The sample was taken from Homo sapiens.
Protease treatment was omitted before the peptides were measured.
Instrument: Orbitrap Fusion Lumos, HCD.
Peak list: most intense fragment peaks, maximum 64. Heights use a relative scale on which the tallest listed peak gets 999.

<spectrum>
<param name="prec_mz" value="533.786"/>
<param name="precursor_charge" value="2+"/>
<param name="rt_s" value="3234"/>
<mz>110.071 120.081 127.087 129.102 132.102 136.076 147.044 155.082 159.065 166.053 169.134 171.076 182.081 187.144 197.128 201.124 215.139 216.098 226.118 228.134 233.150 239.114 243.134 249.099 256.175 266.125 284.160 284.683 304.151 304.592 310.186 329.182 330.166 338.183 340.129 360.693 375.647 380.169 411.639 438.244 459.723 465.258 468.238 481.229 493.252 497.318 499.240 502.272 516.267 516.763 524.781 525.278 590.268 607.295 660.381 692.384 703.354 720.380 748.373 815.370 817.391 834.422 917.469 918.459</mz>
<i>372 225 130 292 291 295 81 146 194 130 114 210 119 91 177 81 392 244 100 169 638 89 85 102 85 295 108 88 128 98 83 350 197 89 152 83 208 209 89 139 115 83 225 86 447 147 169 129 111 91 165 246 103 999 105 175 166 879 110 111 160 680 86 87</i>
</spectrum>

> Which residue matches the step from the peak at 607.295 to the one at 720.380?
A gap of 113.085 fits leucine or isoleucine (L/I), residue mass 113.084.

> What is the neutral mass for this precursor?
The value is 1065.557 Da, the product of (m/z − 1.00728) and 2.

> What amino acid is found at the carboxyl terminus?
That is leucine or isoleucine (L/I).

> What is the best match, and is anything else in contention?
HQNLNLNTL
Confidence: 0.99

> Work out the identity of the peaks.
m/z 110.071: immonium H
m/z 132.102: y1
m/z 215.139: y2-H2O
m/z 216.098: internal NT
m/z 228.134: internal NL
m/z 233.150: y2
m/z 249.099: b2-NH3
m/z 266.125: b2
m/z 304.151: b5++
m/z 329.182: y3-H2O
m/z 330.166: y3-NH3
m/z 360.693: b6++
m/z 380.169: b3
m/z 459.723: b8-NH3++
m/z 465.258: a4
m/z 468.238: b8++
m/z 493.252: b4
m/z 524.781: prec-H2O++
m/z 525.278: prec-NH3++
m/z 590.268: b5-NH3
m/z 607.295: b5
m/z 692.384: a6
m/z 703.354: b6-NH3
m/z 720.380: b6
m/z 817.391: b7-NH3
m/z 834.422: b7

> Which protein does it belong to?
Cytochrome P450 2B6 (CYP2B6, P20813), residues 285 to 293.

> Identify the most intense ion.
m/z 607.295 represents b5, namely the first 5 residues (HQNLN), charge 1+.